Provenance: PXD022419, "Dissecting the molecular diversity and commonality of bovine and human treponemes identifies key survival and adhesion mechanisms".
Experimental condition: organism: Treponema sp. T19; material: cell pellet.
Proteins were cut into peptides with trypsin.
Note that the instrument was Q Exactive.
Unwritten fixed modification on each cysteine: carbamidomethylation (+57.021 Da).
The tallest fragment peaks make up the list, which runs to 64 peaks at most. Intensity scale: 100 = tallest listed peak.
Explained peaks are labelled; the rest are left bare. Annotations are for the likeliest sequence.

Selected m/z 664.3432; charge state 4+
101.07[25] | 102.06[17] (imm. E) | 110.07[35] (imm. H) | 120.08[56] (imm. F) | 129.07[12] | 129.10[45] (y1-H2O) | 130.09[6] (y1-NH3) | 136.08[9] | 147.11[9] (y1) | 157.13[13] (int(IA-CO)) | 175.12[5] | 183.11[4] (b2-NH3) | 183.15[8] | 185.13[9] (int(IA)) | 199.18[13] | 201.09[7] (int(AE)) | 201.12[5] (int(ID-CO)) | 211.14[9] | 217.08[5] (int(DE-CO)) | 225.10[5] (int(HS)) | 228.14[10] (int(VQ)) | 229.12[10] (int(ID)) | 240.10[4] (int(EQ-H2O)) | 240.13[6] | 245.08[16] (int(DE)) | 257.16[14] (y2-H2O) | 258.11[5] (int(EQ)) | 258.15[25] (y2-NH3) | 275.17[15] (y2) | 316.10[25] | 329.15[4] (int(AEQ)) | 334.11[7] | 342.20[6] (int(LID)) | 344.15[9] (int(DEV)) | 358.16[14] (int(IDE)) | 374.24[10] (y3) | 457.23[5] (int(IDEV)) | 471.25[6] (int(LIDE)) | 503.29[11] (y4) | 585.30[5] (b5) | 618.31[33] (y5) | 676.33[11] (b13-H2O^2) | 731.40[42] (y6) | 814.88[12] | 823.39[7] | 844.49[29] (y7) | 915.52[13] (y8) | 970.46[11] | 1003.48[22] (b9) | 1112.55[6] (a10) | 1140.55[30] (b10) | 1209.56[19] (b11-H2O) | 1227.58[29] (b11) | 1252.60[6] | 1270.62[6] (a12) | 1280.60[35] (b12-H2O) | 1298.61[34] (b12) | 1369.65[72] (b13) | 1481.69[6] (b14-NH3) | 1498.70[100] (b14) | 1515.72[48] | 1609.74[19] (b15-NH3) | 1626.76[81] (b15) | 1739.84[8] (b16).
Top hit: KAEQQFEAAHSAAEQIALIDEVQK
Certainty: 99%
Mods: none
Elemental formula: C115H184N32O40
Intensity explained: 83%
Bonds covered: 16 of 23
From protein: M3 family oligoendopeptidase (HMPREF9195_00011, A0AA87THH3)
Protein positions: 28-51
Neutral mass: 2653.344 Da
Residues whose order the peaks leave open: K1-Q5, F6-A9